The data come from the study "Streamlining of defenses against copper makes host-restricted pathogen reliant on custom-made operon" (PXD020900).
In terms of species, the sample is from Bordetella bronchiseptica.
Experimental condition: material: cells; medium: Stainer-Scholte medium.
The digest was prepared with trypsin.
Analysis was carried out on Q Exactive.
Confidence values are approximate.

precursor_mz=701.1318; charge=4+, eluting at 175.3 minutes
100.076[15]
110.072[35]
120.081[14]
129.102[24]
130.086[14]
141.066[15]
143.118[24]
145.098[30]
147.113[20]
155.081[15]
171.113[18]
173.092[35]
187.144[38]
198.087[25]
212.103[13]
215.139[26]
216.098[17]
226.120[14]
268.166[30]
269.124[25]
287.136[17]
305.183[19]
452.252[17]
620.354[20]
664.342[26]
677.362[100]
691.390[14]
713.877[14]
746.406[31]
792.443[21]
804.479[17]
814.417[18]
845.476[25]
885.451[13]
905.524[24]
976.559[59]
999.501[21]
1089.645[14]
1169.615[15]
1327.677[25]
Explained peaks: 147.113 y1, 305.183 y3, 452.252 y4, 677.362 y6, 814.417 y7, 885.451 y8, 999.501 y9, 1169.615 y11, 1327.677 y13, 664.342 y13^2, 713.877 y14^2, 173.092 b2, 792.443 b8, 905.524 b9, 976.559 b10, 1089.645 b11, 845.476 b19^2, 129.102 y1-18, 130.086 y1-17, 155.081 b2-18, 268.166 b3-18, 145.098 a2, 143.118 int. GL-28, 171.113 int. GL, 187.144 int. TL-28, 198.087 int. GGT-18, 215.139 int. TL, 216.098 int. GGT, 226.120 int. PQ, 287.136 int. GGTA, 110.072 immonium H, 120.081 immonium F
Interpretation: ATLAGLHQLAIGGTAVGTGLNAHPQFSAK
P(correct): 99%
Not ruled out: nothing close
Elemental formula: C124H201N37O37; Theoretical neutral mass: 2800.4984 Da; Bonds covered: 16 of 28; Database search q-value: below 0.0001; Source protein: Fumarate hydratase class II (fumC, Q7WG65); Protein positions: 216-244; Protein's organism: Bordetella bronchiseptica; Order taken from the database: A1-T2, L3-Q8, G12-A15, G17-T18, P24-Q25, S27-A28